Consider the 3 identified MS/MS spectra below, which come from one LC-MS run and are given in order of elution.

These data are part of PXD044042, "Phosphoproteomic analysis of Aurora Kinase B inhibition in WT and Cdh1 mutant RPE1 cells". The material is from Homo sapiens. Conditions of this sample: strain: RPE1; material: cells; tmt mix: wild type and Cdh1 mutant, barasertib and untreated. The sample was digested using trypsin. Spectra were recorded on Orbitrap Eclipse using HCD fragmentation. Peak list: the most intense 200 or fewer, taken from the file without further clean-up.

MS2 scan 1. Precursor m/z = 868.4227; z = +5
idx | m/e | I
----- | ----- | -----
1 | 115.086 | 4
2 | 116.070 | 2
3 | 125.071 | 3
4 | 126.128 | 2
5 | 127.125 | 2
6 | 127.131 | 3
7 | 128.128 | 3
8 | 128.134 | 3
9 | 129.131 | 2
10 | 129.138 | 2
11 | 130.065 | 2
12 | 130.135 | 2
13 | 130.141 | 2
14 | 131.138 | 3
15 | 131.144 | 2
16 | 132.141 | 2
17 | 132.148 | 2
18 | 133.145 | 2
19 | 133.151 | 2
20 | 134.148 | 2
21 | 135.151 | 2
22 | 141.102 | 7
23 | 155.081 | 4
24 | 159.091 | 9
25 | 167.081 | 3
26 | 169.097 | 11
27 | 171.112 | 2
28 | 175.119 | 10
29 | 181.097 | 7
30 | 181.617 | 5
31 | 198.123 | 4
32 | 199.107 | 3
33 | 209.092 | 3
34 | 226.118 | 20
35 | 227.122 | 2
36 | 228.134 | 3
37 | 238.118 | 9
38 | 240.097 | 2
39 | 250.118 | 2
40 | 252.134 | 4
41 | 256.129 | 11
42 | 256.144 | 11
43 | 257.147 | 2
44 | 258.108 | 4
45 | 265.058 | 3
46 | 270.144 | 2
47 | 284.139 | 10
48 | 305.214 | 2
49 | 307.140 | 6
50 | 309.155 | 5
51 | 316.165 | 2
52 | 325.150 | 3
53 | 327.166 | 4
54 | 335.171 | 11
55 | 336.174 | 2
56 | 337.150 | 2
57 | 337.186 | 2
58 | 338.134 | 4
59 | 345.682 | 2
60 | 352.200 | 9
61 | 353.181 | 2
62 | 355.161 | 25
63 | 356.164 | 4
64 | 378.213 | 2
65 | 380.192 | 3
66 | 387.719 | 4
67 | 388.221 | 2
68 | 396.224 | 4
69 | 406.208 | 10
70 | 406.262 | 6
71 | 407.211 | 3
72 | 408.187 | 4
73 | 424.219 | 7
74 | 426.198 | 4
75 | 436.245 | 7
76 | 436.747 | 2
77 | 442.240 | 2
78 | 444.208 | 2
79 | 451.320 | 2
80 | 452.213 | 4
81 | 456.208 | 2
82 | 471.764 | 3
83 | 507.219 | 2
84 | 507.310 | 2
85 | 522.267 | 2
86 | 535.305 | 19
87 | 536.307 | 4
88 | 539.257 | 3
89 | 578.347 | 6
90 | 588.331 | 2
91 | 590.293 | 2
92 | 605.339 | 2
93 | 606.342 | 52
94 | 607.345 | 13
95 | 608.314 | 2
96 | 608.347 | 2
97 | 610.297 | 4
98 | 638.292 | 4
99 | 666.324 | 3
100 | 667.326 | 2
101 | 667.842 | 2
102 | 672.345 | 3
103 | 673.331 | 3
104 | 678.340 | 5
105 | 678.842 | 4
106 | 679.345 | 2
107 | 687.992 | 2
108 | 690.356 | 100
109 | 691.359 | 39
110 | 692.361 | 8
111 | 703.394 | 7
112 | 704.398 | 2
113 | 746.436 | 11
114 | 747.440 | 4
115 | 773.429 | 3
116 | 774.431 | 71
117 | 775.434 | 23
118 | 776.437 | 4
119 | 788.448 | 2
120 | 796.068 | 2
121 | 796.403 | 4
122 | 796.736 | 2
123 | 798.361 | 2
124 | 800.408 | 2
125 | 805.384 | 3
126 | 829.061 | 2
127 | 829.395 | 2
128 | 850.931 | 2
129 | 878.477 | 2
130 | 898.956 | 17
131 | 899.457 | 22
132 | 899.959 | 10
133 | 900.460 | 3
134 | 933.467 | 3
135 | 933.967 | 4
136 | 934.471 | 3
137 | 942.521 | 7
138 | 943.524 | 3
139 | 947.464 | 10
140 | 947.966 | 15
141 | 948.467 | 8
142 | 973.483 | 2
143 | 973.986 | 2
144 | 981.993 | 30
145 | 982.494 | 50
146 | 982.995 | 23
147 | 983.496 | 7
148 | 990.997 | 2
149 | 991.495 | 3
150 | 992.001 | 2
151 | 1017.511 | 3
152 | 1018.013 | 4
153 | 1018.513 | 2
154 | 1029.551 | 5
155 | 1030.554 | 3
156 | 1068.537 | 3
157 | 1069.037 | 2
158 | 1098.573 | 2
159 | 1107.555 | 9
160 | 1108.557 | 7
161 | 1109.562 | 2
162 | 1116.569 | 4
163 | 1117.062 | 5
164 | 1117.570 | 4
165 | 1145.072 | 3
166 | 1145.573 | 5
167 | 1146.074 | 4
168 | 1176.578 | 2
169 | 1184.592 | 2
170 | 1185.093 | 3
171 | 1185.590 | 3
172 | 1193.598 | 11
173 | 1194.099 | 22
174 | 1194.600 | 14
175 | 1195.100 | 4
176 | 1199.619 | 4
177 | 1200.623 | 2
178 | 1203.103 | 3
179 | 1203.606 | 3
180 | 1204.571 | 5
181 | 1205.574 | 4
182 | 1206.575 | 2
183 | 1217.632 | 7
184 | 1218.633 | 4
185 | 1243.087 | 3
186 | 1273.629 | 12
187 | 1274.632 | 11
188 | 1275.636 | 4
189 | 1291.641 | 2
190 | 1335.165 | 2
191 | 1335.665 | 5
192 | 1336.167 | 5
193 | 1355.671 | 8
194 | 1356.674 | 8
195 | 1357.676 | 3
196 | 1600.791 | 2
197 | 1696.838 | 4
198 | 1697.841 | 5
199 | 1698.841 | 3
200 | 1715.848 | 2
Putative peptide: (tmtpro)-TEAPAPASSTPQEPWPGPTAPS(ph)PTSRPPWAVDPAFAER 98%
Assignments: reporter ion (126.128); reporter ion (127.125); reporter ion (127.131); reporter ion (128.128); reporter ion (128.134); reporter ion (129.131); reporter ion (129.138); reporter ion (130.135); reporter ion (130.141); reporter ion (131.138); reporter ion (131.144); reporter ion (132.141); reporter ion (132.148); reporter ion (133.145); reporter ion (133.151); reporter ion (134.148); reporter ion (135.151); AP-28 internal (141.102); PG internal (155.081); imm(W) (159.091); AP internal (169.097); AV internal (171.112); y1 (175.119); TP-18 internal (181.097); PQ-28 internal (198.123); TP internal (199.107); PQ internal (226.118); PQ internal M+1 (227.122); PAS-18 internal (238.118); QE-18 internal (240.097); PGP internal (252.134); PAS internal (256.129); PW-28 internal (256.144); PW-28 internal M+1 (257.147); QE internal (258.108); PS(ph) internal (265.058); PTA internal (270.144); PW internal (284.139); intact tag (305.214); TPQ-18 internal (309.155); PAF internal (316.165); TPQ internal (327.166); PQE-18 internal (337.150); APAP internal (337.186); y6^2 (345.682); PGPT internal (353.181); PQE internal (355.161); PQE internal M+1 (356.164); b1 (406.262); PAPAS internal (424.219); PTSR internal (442.240); PASST internal (444.208); PQEP internal (452.213); TPQE internal (456.208); a2 (507.310); y4 (522.267); b2 (535.305); b2 M+1 (536.307); a3 (578.347); b3-18 (588.331); b3 (606.342); b3 M+1 (607.345); b3 M+2 (608.347); PQEPW internal (638.292); PPWAVD internal (666.324); PPWAVD internal M+1 (667.326); y6-18 (672.345); y6-17 (673.331); y12^2 (678.340); y12^2 M+1 (678.842); y12^2 M+2 (679.345); y6 (690.356); y6 M+1 (691.359); y6 M+2 (692.361); b4 (703.394); b4 M+1 (704.398); a5 (746.436); a5 M+1 (747.440); b5 (774.431); b5 M+1 (775.434); b5 M+2 (776.437); y7 (805.384); y16^2 (898.956); y16^2 M+1 (899.457); y16^2 M+2 (899.959); y16^2 M+3 (900.460); y17-98^2 (933.467); y17-98^2 M+1 (933.967); y17-98^2 M+2 (934.471); b7 (942.521); b7 M+1 (943.524); y18-98^2 (981.993); y18-98^2 M+1 (982.494); y18-98^2 M+2 (982.995); y18-98^2 M+3 (983.496); y19-98^2 (1017.511); y19-98^2 M+1 (1018.013); y19-98^2 M+2 (1018.513); b8 (1029.551); b8 M+1 (1030.554); b9-18 (1098.573); y22-98^2 (1145.072); y22-98^2 M+1 (1145.573); y22-98^2 M+2 (1146.074); y23-98^2 (1193.598); y23-98^2 M+1 (1194.099); y23-98^2 M+2 (1194.600); y23-98^2 M+3 (1195.100); b10-18 (1199.619); b10-18 M+1 (1200.623); b10 (1217.632); b10 M+1 (1218.633); y25-98^2 (1335.165); y25-98^2 M+1 (1335.665); y25-98^2 M+2 (1336.167); y12 (1355.671); y12 M+1 (1356.674); y12 M+2 (1357.676)

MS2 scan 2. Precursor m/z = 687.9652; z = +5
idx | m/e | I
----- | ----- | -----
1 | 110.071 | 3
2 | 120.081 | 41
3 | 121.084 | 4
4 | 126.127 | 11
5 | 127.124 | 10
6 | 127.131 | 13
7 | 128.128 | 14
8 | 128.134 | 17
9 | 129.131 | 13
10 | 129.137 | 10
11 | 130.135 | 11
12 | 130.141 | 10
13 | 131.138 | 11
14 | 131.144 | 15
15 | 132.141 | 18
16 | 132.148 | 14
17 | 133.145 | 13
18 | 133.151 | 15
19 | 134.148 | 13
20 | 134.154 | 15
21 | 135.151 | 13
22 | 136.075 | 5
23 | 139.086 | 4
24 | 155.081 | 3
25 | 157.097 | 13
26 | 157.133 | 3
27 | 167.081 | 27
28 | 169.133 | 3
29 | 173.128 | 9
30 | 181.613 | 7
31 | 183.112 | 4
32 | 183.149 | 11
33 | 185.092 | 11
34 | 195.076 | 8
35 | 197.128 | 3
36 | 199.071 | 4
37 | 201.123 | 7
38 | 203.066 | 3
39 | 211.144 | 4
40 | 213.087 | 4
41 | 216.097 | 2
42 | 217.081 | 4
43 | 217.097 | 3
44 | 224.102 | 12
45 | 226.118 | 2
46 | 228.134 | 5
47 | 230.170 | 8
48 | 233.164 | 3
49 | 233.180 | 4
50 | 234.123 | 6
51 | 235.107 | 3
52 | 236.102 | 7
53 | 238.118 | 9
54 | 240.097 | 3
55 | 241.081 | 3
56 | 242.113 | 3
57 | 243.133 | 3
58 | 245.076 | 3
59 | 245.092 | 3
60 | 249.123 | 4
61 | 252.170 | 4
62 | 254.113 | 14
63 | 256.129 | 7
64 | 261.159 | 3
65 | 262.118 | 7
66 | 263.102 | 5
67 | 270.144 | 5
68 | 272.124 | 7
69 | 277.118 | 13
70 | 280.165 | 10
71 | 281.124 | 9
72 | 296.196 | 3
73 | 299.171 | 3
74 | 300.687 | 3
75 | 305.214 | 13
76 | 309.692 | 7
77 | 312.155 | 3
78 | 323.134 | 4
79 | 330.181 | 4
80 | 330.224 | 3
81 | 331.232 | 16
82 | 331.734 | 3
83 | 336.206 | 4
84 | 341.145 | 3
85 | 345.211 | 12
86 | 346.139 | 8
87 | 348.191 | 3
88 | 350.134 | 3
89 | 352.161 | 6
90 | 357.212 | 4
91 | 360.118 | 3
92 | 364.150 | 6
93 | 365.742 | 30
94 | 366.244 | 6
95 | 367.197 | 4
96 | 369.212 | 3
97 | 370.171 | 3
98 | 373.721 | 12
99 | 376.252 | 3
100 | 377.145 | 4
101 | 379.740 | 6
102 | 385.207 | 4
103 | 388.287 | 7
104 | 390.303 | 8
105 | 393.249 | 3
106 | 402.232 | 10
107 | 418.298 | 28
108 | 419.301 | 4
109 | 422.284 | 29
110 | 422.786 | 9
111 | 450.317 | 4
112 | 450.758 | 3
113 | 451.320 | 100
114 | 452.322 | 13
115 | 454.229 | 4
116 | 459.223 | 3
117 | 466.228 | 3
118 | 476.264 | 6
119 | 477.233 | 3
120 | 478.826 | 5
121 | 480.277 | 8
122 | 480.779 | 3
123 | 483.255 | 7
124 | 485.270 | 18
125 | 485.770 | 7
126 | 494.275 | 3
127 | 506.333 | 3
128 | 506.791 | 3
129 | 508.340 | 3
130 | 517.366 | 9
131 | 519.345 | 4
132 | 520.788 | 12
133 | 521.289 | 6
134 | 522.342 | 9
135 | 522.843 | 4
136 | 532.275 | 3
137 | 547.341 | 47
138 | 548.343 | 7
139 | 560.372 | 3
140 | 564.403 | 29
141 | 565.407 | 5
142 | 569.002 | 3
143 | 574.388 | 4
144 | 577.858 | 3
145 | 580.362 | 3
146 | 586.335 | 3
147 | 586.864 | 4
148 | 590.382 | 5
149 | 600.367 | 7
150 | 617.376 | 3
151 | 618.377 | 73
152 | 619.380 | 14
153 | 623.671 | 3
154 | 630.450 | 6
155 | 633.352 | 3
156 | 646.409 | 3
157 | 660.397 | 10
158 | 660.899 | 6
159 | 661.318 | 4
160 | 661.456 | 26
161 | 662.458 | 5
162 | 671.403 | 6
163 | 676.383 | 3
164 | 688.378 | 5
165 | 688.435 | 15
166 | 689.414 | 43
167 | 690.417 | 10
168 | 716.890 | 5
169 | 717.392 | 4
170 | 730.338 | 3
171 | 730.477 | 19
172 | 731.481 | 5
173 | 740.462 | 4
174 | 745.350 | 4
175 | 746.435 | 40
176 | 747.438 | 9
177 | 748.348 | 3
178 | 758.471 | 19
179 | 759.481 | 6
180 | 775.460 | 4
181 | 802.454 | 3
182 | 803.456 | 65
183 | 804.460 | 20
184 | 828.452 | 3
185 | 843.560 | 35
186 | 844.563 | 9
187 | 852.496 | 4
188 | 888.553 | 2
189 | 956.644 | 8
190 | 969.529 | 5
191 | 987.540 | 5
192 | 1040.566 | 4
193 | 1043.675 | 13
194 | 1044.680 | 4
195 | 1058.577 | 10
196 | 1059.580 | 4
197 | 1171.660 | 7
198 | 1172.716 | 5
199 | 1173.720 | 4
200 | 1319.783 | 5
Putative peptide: (tmtpro)-LEAAGGPSALNFDSPSSLFESLIS(ph)PIK(tmtpro) 99%
Assignments: imm(F) (120.081); imm(F) M+1 (121.084); reporter ion (126.127); reporter ion (127.124); reporter ion (127.131); reporter ion (128.128); reporter ion (128.134); reporter ion (129.131); reporter ion (129.137); reporter ion (130.135); reporter ion (130.141); reporter ion (131.138); reporter ion (131.144); reporter ion (132.141); reporter ion (132.148); reporter ion (133.145); reporter ion (133.151); reporter ion (134.148); reporter ion (134.154); reporter ion (135.151); GP internal (155.081); PS-28 internal (157.097); PS-18 internal (167.081); SL-28 internal (173.128); SL-18 internal (183.112); PI-28 internal (183.149); PS internal (185.092); ES-18 internal (199.071); SL internal (201.123); DS internal (203.066); PI internal (211.144); ES internal (217.081); GPS-18 internal (224.102); LN internal (228.134); LF-28 internal (233.164); NF-28 internal (234.123); FD-28 internal (235.107); PSA-18 internal (238.118); GPS internal (242.113); FE-28 internal (249.123); EAA-18 internal (254.113); PSA internal (256.129); LF internal (261.159); NF internal (262.118); FD internal (263.102); EAA internal (272.124); FE internal (277.118); ALN internal (299.171); intact tag (305.214); SLF-18 internal (330.181); y3^2 (331.232); y3^2 M+1 (331.734); FES-18 internal (346.139); SLF internal (348.191); FDS internal (350.134); FES internal (364.150); y4-98^2 (365.742); y4-98^2 M+1 (366.244); PSAL internal (369.212); NFD internal (377.145); PSSL internal (385.207); a1 (390.303); b1 (418.298); b1 M+1 (419.301); y5-98^2 (422.284); y5-98^2 M+1 (422.786); y1 (451.320); y1 M+1 (452.322); SLFE internal (477.233); y6-98^2 (478.826); PSALN internal (483.255); a2 (519.345); y7-98^2 (522.342); y7-98^2 M+1 (522.843); PSSLF internal (532.275); b2 (547.341); b2 M+1 (548.343); y2 (564.403); y2 M+1 (565.407); y8-98^2 (586.864); a3 (590.382); b3-18 (600.367); b3 (618.377); b3 M+1 (619.380); y9-98^2 (660.397); y9-98^2 M+1 (660.899); PSSLFE internal (661.318); y3 (661.456); y3 M+1 (662.458); b4-18 (671.403); y4-98 (730.477); y4-98 M+1 (731.481); b5 (746.435); b5 M+1 (747.438); a6 (775.460); b6 (803.456); b6 M+1 (804.460); y4 (828.452); y5-98 (843.560); y5-98 M+1 (844.563); y13-98^2 (852.496); y6-98 (956.644); b8-18 (969.529); b8 (987.540); b9-18 (1040.566); y7-98 (1043.675); y7-98 M+1 (1044.680); b9 (1058.577); b9 M+1 (1059.580); b10 (1171.660); y8-98 (1172.716); y8-98 M+1 (1173.720); y9-98 (1319.783)

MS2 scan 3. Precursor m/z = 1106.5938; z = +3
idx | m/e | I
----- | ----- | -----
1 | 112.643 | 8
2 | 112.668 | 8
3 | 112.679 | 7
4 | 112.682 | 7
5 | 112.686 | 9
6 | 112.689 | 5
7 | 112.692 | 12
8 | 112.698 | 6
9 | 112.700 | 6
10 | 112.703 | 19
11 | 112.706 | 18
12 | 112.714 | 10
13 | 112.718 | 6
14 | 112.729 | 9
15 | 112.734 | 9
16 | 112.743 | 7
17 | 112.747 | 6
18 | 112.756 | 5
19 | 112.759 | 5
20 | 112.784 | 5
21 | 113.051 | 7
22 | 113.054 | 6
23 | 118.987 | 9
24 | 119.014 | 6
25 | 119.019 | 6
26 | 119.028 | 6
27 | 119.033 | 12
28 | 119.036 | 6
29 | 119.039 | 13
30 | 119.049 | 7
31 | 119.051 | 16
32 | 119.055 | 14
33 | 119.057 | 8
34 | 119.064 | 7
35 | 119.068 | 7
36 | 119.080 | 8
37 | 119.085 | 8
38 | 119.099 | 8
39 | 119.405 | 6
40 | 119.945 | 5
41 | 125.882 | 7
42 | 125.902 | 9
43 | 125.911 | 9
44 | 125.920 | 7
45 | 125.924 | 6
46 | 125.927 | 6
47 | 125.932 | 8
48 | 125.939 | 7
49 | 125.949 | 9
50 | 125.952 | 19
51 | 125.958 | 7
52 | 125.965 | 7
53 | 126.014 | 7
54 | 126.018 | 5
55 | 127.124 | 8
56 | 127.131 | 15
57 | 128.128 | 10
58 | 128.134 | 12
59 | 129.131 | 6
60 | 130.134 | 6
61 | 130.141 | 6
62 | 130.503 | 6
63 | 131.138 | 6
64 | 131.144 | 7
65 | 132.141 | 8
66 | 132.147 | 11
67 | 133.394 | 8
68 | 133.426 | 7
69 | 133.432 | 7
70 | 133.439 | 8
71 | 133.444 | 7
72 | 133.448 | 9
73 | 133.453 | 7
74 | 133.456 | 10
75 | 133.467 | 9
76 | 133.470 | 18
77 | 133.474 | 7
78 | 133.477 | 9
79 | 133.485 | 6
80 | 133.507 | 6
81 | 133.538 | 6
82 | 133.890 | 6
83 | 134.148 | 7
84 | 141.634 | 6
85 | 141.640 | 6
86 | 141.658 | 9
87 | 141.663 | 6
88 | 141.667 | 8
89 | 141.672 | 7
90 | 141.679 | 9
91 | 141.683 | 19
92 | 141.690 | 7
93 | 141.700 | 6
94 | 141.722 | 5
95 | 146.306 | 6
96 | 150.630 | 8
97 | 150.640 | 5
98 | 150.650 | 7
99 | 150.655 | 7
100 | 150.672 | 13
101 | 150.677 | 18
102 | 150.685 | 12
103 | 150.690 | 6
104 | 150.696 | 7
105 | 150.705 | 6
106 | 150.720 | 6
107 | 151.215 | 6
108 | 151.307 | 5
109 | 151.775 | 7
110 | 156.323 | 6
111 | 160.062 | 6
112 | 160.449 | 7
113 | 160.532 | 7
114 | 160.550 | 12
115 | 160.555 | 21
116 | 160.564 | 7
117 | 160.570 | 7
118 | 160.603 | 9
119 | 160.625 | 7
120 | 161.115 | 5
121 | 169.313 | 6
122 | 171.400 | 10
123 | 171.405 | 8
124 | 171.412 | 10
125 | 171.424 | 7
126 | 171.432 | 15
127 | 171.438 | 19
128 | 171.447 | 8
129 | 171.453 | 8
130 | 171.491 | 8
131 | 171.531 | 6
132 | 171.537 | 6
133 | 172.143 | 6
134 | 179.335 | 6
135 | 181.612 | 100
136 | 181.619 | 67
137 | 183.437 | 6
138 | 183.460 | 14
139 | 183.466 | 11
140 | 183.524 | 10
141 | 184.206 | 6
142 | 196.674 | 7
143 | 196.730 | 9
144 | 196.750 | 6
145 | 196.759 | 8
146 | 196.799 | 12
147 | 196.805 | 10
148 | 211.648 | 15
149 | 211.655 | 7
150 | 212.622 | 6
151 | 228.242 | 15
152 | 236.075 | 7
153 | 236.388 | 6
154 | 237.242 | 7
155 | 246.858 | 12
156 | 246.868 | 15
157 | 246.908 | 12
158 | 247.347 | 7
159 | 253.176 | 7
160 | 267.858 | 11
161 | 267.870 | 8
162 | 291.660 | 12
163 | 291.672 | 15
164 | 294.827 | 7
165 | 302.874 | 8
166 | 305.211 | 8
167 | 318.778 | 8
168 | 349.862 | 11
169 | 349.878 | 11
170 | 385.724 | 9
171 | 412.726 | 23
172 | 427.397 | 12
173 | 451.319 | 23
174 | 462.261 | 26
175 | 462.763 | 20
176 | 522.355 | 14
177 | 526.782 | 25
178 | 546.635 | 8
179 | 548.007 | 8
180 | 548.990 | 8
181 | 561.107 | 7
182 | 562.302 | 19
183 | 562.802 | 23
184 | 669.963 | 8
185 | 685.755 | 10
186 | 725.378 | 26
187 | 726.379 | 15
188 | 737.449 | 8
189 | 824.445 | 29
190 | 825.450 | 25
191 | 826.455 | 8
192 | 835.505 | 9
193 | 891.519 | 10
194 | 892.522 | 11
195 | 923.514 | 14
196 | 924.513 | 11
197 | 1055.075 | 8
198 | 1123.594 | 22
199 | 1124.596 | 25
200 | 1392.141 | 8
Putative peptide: (tmtpro)-SADFVVEAIGTEVGTLGFSIEGPSQAK(tmtpro) 90%
Assignments: reporter ion (127.124); reporter ion (127.131); reporter ion (128.128); reporter ion (128.134); reporter ion (129.131); reporter ion (130.134); reporter ion (130.141); reporter ion (131.138); reporter ion (131.144); reporter ion (132.141); reporter ion (132.147); reporter ion (134.148); intact tag (305.211); y1 (451.319); y2 (522.355); b4 (725.378); b4 M+1 (726.379); y4 (737.449); b5 (824.445); b5 M+1 (825.450); b5 M+2 (826.455); y6 (891.519); y6 M+1 (892.522); b6 (923.514); b6 M+1 (924.513); b8 (1123.594); b8 M+1 (1124.596)